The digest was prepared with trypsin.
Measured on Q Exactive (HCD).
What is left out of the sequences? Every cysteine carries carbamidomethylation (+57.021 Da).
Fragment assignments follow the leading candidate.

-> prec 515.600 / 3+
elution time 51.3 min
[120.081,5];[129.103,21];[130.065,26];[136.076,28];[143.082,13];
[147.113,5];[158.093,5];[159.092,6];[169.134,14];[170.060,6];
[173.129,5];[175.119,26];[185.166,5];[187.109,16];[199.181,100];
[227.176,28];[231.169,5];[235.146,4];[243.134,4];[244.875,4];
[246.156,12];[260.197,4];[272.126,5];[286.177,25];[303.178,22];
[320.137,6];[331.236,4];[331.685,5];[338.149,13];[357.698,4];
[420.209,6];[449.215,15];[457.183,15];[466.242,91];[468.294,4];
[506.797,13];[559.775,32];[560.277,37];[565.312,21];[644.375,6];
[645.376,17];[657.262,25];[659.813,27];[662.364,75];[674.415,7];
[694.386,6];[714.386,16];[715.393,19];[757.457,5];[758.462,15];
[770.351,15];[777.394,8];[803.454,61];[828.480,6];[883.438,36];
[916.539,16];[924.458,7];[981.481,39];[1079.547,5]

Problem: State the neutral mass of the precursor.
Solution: The neutral mass is 1543.778 Da, from (m/z − 1.00728) × 3.

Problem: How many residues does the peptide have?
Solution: The peptide is 14 residues long.

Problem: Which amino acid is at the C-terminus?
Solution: The residue is arginine (R).

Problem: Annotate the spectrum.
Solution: {"175.119": "y1", "246.156": "y2", "303.178": "y3", "466.242": "y4", "565.312": "y5", "662.364": "y6", "331.685": "y6++", "777.394": "y7", "924.458": "y8", "981.481": "y9", "559.775": "y10++", "659.813": "y12++", "227.176": "b2", "883.438": "b8", "1079.547": "b10", "158.093": "y1-NH3", "449.215": "y4-NH3", "199.181": "a2", "320.137": "AEH-H2O internal", "338.149": "AEH internal", "457.183": "HGFD internal", "120.081": "imm F", "136.076": "imm Y", "560.277": "y10++ isotope"}

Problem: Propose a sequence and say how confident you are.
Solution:
* LIAEHGFDPVYGAR [0.99]

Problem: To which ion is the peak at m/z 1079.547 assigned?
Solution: The ion observed at m/z 1079.547 is b10. It represents the first 10 residues (LIAEHGFDPV), charge 1+.

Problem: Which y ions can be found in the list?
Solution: y1, y2, y3, y4, y5, y6, y7, y8, y9, y10 and y12.